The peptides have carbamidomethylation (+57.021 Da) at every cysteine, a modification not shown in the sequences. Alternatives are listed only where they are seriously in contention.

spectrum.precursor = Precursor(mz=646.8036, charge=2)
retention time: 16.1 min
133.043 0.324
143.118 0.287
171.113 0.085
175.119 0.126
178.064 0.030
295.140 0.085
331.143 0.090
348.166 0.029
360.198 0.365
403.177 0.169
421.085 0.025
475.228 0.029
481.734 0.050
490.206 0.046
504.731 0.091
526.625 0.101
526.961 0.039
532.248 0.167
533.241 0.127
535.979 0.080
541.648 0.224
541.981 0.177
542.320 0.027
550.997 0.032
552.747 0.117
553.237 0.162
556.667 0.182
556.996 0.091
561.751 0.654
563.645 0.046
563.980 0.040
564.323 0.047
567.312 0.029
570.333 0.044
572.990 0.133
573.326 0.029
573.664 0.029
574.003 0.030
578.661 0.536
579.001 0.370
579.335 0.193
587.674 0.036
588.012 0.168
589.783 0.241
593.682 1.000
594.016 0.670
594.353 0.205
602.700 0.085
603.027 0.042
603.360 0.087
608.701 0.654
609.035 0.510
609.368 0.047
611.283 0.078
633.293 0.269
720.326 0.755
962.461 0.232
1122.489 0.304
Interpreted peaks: y1 +R = 175.119, y3 +GQ = 360.198, y4 +D = 475.228, y5 +G = 532.248, y6 +T = 633.293, y7 +S = 720.326, y8 +K(gg) = 962.461, y8^2 = 481.734, y9 +C = 1122.489, y9^2 = 561.751, y10^2 +V = 611.283, b2 +AV = 171.113, b3 +C = 331.143, y9-H2O^2 = 552.747, y9-NH3^2 = 553.237, a2 = 143.118, internal CK(gg)S = 490.206, imm C(cam) = 133.043
Peptide candidates:
1. AVCK(gg)STGDGQR (almost certain)
PTMs: a diglycine remnant of ubiquitin on K4 | Calculated monoisotopic mass: 1291.5939 Da | Error: -1.0 ppm | Explained intensity: 38% | Cleavages seen: 9 of 10 | Protein: Stabilin-1 (Stab1, Q8R4Y4) | Measured neutral mass: 1291.593 Da | Termini: one end was not made by the enzyme

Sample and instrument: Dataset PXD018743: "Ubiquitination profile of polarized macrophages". Derived from Mus musculus. Conditions of this sample: material: macrophages; treatment: vehicle (PBS); extract: K-ε-GG ubiquitin remnant peptide enrichment. The protease here was trypsin. Setup: Q Exactive, HCD.